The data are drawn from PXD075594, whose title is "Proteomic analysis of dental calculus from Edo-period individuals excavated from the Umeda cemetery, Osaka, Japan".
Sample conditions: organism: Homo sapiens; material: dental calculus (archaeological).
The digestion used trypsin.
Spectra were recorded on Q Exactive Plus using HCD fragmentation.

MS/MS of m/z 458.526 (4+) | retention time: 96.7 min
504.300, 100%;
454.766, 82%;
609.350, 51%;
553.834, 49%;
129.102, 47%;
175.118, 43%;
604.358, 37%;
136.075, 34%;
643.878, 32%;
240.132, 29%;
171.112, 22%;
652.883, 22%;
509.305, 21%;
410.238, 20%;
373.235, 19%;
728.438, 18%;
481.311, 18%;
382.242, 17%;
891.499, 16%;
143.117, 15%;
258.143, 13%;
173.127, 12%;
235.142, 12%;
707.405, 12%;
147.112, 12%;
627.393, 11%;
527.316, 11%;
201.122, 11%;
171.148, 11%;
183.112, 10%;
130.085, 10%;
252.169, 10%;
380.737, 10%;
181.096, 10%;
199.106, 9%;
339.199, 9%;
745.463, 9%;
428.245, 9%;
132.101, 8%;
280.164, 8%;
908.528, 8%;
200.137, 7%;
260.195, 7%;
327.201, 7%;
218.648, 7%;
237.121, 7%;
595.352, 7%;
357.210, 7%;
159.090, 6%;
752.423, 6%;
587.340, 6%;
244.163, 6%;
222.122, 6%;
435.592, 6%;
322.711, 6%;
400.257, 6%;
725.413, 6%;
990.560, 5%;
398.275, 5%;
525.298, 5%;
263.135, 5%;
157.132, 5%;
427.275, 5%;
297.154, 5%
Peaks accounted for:
* 175.118 = y1 +R
* 322.711 = y5^2+
* 745.463 = y6 +T
* 373.235 = y6^2+
* 908.528 = y7 +Y
* 454.766 = y7^2+
* 504.300 = y8^2+ +V
* 553.834 = y9^2+ +V
* 604.358 = y10^2+ +T
* 652.883 = y11^2+ +P
* 435.592 = y11^3+
* 258.143 = b2 +EK
* 428.245 = b4 +GI
* 527.316 = b5 +V
* 725.413 = b7 +PT
* 427.275 = y3-NH3
* 627.393 = y5-NH3
* 728.438 = y6-NH3
* 891.499 = y7-NH3
* 990.560 = y8-NH3
* 595.352 = y10-H2O^2+
* 643.878 = y11-H2O^2+
* 240.132 = b2-H2O
* 297.154 = b3-H2O
* 410.238 = b4-H2O
* 509.305 = b5-H2O
* 707.405 = b7-H2O
* 143.117 = internal-GI-CO
* 171.112 = internal-GI
* 173.127 = internal-TV-CO
* 181.096 = internal-PT-H2O
* 183.112 = internal-TV-H2O
* 199.106 = internal-PT
* 201.122 = internal-TV
* 235.142 = internal-VY-CO
* 263.135 = internal-VY
* 398.275 = internal-KGIV
* 136.075 = immonium Y
First choice: EKGIVPTVVYTSLLRR (confidence 99%)
PTMs: none | Chemical formula: C83H143N23O23 | Bond coverage: 10 of 15 | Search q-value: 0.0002 | Precursor neutral mass: 1830.075 Da | Order not shown by the fragments: E1-K2, G3-I4, S12-R15